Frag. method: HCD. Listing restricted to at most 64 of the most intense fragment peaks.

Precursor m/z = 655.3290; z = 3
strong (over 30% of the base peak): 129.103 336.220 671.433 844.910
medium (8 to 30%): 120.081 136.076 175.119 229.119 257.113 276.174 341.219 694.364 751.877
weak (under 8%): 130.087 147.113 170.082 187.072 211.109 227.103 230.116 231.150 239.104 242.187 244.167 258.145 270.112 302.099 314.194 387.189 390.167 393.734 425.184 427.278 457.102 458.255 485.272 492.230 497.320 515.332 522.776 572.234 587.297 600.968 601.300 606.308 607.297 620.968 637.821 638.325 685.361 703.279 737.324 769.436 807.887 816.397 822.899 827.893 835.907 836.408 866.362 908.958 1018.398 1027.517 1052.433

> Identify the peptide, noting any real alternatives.
FKGEDLTEEEDGGIIRR 0.99

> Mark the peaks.
844.910 [y15++], 336.220 [y6++], 671.433 [y6], 694.364 [y12++], 341.219 [internal-GGII], 175.119 [y1], 751.877 [y13++], 229.119 [internal-DL], 120.081 [immonium F], 276.174 [b2], 836.408 [y15-H2O++ M+1], 522.776 [y9++], 606.308 [y16+++], 302.099 [internal-GED], 638.325 [y11++ M+1], 637.821 [y11++], 769.436 [y7-NH3], 816.397 [y14++], 835.907 [y15-H2O++], 393.734 [y7++], 458.255 [y8++], 427.278 [y3-NH3], 587.297 [y10++], 187.072 [internal-GE], 807.887 [y14-NH3++], 685.361 [y12-H2O++], 314.194 [y2-NH3], 1027.517 [y9-NH3], 908.958 [y16++]